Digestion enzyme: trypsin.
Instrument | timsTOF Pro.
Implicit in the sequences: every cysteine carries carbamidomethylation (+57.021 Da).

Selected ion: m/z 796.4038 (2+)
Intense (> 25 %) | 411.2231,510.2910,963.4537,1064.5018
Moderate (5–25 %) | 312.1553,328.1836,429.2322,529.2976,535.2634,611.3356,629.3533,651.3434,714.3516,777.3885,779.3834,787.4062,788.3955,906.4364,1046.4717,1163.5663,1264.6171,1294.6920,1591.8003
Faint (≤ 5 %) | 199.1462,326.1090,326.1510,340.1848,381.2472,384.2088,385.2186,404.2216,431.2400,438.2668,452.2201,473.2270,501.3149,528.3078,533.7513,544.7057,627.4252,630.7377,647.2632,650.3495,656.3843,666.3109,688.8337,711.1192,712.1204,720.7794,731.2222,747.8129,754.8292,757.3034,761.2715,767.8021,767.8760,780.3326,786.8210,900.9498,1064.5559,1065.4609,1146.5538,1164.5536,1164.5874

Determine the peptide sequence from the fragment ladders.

The precursor ion at m/z 796.4038 carries charge 2+, so its neutral mass is 1590.793 Da.

y series, C-terminal residue first, counted from water plus a proton (19.018):
y 404.2216: +385.2038 = a stretch that the mass alone does not identify
y 535.2634: +131.0418 = M
y 777.3885: +242.1251 = tentatively E + L/I, or K + N, order unknown
y 906.4364: +129.0479 = E
y 963.4537: +57.0173 = G
y 1064.5018: +101.0481 = T
y 1163.5663: +99.0645 = V
y 1264.6171: +101.0508 = T
Subtract the last y ion from the whole peptide (MH+): 327.18 = a stretch that the mass alone does not identify

b series (read from the N-terminus; start 1.007, a proton):
b2 199.1462: +198.1389 = a mass that would fit V + V
b3 328.1836: +129.0374 = E
b4 429.2322: +101.0486 = T
b5 528.3078: +99.0756 = V
b6 629.3533: +101.0455 = T

Result: {198.1389}ETVTGE{242.1251}M{385.2038}, incomplete where a mass is shown.

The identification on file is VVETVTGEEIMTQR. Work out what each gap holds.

VV weighs 198.137, for the gap of 198.1389.
EI weighs 242.127, for the gap of 242.1251.
TQR weighs 385.207, for the gap of 385.2038.
Whole peptide: calculated 1590.792 Da, measured 1590.793.

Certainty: near certain, 99%
Assignments: 199.1462 b2 | 328.1836 b3 | 404.2216 y3 | 411.2231 b4-H2O | 429.2322 b4 | 473.2270 y8-H2O^2 | 510.2910 b5-H2O | 528.3078 b5 | 535.2634 y4 | 611.3356 b6-H2O | 629.3533 b6 | 777.3885 y6 | 787.4062 parent-H2O^2 | 906.4364 y7 | 963.4537 y8 | 1064.5018 y9 | 1146.5538 y10-NH3 | 1163.5663 y10 | 1264.6171 y11 | 1591.8003 parent